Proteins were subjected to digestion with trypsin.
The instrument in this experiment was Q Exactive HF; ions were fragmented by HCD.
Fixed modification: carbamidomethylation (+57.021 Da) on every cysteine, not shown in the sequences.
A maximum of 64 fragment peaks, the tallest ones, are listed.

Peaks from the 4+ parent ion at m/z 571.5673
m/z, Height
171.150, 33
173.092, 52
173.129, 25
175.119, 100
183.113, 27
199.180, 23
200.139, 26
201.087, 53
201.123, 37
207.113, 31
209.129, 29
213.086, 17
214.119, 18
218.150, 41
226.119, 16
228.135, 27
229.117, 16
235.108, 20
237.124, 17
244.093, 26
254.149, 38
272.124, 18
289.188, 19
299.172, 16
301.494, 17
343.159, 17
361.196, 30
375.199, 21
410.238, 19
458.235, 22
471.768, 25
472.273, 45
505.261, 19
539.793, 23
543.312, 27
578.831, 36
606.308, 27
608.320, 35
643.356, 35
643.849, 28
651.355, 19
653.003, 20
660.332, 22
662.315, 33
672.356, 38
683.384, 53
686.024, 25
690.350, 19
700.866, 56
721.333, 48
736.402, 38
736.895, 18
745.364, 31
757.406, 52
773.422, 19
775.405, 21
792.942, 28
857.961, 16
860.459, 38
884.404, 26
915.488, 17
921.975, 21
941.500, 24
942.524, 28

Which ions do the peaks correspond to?
175.119 y1 +R, 775.405 y6, 539.793 y8^2+ +FR, 608.320 y9^2+ +H, 672.356 y10^2+ +Q, 736.402 y11^2+ +K, 792.942 y12^2+ +L, 921.975 y14^2+ +EE, 653.003 y15^3+ +N, 686.024 y16^3+ +V, 941.500 b15^2+, 757.406 y6-18, 343.159 VNE internal, 375.199 FLN internal

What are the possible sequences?
VKVNEELKQHFRPEFLNR (firm, 99%)

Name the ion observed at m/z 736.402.
The peak at m/z 736.402 is y11^2+: the last 11 residues (KQHFRPEFLNR), charge 2+.

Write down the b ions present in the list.
b15.

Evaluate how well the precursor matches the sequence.
Calculation gives m/z 571.5644, hence an error of +5.1 ppm.